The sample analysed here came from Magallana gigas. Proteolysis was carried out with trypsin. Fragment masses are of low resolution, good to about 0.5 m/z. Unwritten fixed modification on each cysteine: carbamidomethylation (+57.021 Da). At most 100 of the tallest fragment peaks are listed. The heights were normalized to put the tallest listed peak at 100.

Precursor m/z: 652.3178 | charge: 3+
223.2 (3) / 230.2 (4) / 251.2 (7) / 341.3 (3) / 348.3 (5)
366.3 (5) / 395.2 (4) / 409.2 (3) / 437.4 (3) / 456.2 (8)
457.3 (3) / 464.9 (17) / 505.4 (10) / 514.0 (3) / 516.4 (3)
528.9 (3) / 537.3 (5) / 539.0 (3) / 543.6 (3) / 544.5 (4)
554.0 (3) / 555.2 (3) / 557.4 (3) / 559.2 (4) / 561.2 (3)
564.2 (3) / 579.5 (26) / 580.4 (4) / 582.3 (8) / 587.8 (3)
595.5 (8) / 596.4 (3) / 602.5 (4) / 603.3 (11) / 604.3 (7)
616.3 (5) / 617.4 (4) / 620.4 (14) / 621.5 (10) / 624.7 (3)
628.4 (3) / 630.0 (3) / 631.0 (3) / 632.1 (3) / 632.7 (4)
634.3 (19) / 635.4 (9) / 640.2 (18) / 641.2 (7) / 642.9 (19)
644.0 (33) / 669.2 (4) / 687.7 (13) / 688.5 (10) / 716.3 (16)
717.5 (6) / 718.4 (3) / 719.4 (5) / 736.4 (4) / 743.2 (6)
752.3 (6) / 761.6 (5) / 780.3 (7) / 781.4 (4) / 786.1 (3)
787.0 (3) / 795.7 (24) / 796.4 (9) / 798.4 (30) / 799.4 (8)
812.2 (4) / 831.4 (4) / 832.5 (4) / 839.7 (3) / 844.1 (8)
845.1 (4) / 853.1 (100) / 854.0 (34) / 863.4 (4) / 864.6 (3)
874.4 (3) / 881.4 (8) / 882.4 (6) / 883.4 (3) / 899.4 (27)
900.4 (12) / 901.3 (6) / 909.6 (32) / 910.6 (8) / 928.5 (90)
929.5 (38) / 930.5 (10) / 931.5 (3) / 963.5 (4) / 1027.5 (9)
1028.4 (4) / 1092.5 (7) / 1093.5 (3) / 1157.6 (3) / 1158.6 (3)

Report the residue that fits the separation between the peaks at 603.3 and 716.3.
Gap: 113.0 | Match: leucine or isoleucine (L/I) | Residue mass: 113.1

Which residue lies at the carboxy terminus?
Arginine [R].

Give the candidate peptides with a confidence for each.
1. HLDSESETKPDISNINR - very strong

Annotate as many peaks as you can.
251.2 b2
366.3 b3
456.2 y8-NH3++ or y8-H2O++
464.9 y8++
505.4 b9-H2O++
528.9 y9++
564.2 b5-H2O
579.5 y10++
582.3 b5
603.3 y5
620.4 b11++
644.0 y11++
669.2 b6
687.7 y12++
716.3 y6
717.5 y6 M+1
780.3 b7-H2O
781.4 b7-H2O M+1
795.7 y14++
798.4 b7
799.4 b7 M+1
831.4 y7
853.1 y15++
899.4 b8
900.4 b8 M+1
909.6 y16++
928.5 y8
929.5 y8 M+1
1027.5 b9
1028.4 b9 M+1
1157.6 y10
1158.6 y10 M+1

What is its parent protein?
Cytosolic purine 5'-nucleotidase (A0A8W8IQC2), residues 402 to 418 (not unique: other genes encoding it, 1).